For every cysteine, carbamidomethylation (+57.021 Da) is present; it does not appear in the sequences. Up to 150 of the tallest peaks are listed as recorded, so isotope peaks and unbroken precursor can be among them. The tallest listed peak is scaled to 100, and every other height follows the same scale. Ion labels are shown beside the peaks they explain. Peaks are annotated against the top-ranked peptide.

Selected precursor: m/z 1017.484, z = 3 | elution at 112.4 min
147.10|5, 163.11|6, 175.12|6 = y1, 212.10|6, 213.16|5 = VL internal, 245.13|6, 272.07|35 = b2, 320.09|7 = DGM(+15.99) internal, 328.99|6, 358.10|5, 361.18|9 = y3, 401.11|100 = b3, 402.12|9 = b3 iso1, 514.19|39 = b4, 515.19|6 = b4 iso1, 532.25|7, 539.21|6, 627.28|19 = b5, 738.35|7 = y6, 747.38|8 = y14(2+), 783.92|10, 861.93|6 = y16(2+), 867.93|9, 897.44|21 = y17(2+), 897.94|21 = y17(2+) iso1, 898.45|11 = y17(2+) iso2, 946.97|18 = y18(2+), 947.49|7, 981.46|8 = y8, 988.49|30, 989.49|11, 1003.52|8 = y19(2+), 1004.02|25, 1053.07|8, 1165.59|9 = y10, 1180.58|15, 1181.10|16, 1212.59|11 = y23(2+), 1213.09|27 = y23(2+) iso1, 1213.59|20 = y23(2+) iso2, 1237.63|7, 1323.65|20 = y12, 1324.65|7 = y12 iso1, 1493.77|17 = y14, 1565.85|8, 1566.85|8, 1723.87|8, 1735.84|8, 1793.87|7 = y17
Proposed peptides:
* CQ(-17.03)ELIDGM(+15.99)VLVANDGISAAIKDVYDEGR, 75%
Observed mass: 3049.430 Da

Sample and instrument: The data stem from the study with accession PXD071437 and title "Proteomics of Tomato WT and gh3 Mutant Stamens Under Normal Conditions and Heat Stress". The sample derives from Solanum lycopersicum. Recorded for this sample: strain: Micro-Tom; material: stamens from 10 mm floral buds. Enzyme: trypsin. Mass spectrometer: Q Exactive.